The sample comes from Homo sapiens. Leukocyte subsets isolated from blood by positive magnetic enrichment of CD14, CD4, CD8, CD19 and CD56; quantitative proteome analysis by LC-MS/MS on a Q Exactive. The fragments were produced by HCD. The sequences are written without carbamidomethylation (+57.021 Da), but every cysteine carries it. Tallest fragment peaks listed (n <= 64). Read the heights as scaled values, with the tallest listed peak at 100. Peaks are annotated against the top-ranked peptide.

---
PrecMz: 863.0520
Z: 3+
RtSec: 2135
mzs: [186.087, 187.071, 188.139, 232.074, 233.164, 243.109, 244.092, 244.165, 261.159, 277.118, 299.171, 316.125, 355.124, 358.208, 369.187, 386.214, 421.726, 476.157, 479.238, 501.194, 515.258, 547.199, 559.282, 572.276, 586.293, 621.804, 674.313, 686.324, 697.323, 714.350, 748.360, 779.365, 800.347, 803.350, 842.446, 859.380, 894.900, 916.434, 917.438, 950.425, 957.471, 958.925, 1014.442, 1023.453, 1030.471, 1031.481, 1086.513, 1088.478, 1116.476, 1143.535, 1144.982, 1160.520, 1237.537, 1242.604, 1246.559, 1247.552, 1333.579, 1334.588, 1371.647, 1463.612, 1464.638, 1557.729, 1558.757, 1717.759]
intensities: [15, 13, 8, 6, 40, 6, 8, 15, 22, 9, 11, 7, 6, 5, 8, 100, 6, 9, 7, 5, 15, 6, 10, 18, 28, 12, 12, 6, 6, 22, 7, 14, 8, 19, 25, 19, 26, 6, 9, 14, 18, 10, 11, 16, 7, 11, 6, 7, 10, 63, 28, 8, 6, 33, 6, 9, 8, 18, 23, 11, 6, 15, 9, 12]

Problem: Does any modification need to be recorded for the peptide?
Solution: No, none to report.

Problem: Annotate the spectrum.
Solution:
- y4, 386.214
- y5, 515.258
- y6, 586.293
- y7, 714.350
- y8, 842.446
- y8++, 421.726
- y9, 957.471
- y9++, 479.238
- y10, 1086.513
- y11, 1143.535
- y11++, 572.276
- y12, 1242.604
- y12++, 621.804
- y13, 1371.647
- y13++, 686.324
- y14, 1557.729
- y14++, 779.365
- y15, 1717.759
- y15++, 859.380
- y16++, 894.900
- y17++, 958.925
- y18++, 1023.453
- y20++, 1116.476
- y21++, 1144.982
- y23++, 1237.537
- b3, 299.171
- y4-NH3, 369.187
- y7-NH3, 697.323
- y17-NH3++, 950.425
- y18-H2O++, 1014.442
- int GQ, 186.087
- int GE, 187.071
- int AC, 232.074
- int GQG, 243.109
- int GGE, 244.092
- int WE, 316.125
- int CWE, 476.157
- int ACWE, 547.199

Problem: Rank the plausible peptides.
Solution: LGQGGEEQACWEVGEDKQAEPGGR [99%]